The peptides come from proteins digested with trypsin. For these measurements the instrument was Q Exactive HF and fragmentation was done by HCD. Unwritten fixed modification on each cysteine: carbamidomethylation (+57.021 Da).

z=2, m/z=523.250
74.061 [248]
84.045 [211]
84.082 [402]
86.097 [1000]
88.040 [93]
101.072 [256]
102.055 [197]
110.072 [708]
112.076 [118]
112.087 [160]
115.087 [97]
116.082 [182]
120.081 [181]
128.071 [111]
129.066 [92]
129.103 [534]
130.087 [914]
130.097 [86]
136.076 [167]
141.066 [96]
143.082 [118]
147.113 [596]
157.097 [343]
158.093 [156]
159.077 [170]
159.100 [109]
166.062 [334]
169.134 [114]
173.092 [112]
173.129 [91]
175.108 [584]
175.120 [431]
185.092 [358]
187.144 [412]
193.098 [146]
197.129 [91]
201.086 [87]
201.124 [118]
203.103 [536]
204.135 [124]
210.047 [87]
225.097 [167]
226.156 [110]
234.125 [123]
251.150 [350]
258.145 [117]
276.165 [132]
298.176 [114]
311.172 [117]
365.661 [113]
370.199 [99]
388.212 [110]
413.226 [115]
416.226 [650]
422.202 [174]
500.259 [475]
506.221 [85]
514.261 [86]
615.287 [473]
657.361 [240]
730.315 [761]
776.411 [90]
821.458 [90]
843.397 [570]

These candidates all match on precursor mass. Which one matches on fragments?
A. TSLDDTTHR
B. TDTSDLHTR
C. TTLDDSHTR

C.

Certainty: very strong
Labelled peaks: 74.061 [a1] | 86.097 [L/I immonium] | 88.040 [D immonium] | 110.072 [H immonium] | 112.087 [R-17 immonium] | 158.093 [y1-17] | 175.108 [a2] | 175.120 [y1] | 185.092 [b2-18] | 203.103 [b2] | 225.097 [int. SH] | 276.165 [y2] | 298.176 [b3-18] | 365.661 [y6(2+)] | 413.226 [y3] | 422.202 [y7(2+)] | 500.259 [y4] | 615.287 [y5] | 730.315 [y6] | 843.397 [y7]